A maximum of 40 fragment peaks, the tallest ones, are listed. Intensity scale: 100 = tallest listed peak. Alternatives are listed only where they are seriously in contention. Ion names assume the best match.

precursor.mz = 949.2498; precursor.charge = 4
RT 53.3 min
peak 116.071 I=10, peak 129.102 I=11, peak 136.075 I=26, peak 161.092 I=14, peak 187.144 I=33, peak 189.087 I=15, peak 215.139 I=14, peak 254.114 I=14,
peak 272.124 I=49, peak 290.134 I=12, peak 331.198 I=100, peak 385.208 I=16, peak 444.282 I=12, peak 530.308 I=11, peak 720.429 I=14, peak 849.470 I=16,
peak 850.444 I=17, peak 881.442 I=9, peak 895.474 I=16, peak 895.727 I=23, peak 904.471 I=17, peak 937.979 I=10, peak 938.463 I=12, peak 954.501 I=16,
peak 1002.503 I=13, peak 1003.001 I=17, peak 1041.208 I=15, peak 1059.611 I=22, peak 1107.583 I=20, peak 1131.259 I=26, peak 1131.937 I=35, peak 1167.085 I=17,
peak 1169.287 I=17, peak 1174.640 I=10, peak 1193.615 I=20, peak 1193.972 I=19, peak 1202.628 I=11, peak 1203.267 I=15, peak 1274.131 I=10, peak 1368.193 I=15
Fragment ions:
y3 +PSK: 331.198
y4 +I: 444.282
y6 +YL: 720.429
y7 +E: 849.470
y9 +PI: 1059.611
y9²⁺: 530.308
y10 +D: 1174.640
y20²⁺: 1202.628
y28³⁺: 1107.583
y29³⁺ +A: 1131.259
b2 +ST: 189.087
b3 +T: 290.134
b24²⁺: 1368.193
y1-H2O: 129.102
y20-H2O²⁺: 1193.615
b3-H2O: 272.124
b4-H2O: 385.208
a2: 161.092
TL-CO internal: 187.144
TL internal: 215.139
immonium Y: 136.075
Possible sequences:
- STTLASIVDFINQDRHDHIITLEDPIEYLIPSK, probability 0.90
Molecular formula: C170H269N43O55; Calculated monoisotopic mass: 3792.9574 Da; Mass error: +3.3 ppm; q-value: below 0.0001; Residues the ladder does not order: S1-T2, S6-Q13, D14-E23, P25-I26, Y28-L29, P31-K33

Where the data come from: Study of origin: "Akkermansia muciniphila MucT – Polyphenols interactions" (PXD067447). Source species: Akkermansia muciniphila ATCC BAA-835. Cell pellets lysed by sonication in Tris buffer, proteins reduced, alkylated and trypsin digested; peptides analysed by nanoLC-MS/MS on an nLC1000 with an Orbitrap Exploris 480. Sample conditions: strain: MucT (ATCC BAA-835); material: cells; medium: basal medium; treatment: vehicle control; time: 12 h. Digest: trypsin. Spectra were recorded on Orbitrap Exploris 480 using HCD fragmentation.